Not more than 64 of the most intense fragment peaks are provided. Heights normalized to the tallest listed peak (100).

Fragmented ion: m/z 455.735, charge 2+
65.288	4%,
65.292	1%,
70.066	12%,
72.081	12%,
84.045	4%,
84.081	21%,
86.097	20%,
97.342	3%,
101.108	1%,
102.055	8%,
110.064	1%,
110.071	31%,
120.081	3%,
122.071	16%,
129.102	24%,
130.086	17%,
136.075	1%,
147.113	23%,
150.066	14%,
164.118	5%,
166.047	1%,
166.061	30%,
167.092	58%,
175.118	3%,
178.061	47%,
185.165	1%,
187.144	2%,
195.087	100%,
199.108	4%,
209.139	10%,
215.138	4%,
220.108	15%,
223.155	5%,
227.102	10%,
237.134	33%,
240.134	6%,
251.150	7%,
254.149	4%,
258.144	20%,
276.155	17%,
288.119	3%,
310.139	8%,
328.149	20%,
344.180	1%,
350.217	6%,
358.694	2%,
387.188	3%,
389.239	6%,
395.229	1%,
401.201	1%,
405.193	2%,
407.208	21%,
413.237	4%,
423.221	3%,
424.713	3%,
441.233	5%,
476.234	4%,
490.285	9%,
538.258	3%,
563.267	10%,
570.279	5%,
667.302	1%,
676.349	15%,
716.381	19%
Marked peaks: b2 (195.087), a2 (167.092), y4-NH3^2 (237.134), imm(H) (110.071), y1-H2O (129.102), y1 (147.113), imm(K-NH3) (84.081), y2-H2O (258.144), imm(L/I) (86.097), PET internal (328.149), y6 (716.381), y2 (276.155), y1-NH3 (130.086), imm(P) (70.066), PE internal (227.102), y4 (490.285), PET-H2O internal (310.139), imm(E) (102.055), y3 (389.239), PETL internal (441.233), PETLE internal (570.279), PE-CO internal (199.108), TL internal (215.138), imm(E-H2O) (84.045), TL-CO internal (187.144), y6^2 (358.694), imm(K) (101.108), ETL internal (344.180)
Top hit: GHPETLEK - 99%
Modifications: none
Monoisotopic mass: 909.4556 Da
Bond coverage: 5 of 7
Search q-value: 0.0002
Order not fixed by the main ion series: G1-H2, P3-E4

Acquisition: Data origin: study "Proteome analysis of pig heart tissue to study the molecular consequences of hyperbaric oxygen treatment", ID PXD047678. The sample under study is from Sus scrofa domesticus. Conditions of this sample: material: heart tissue (left ventricle); treatment: control (normobaric ventilation); extract: Triton X-100 insoluble pellet (myofilaments). The protease here was trypsin. Acquisition details: instrument Q Exactive, fragmentation HCD.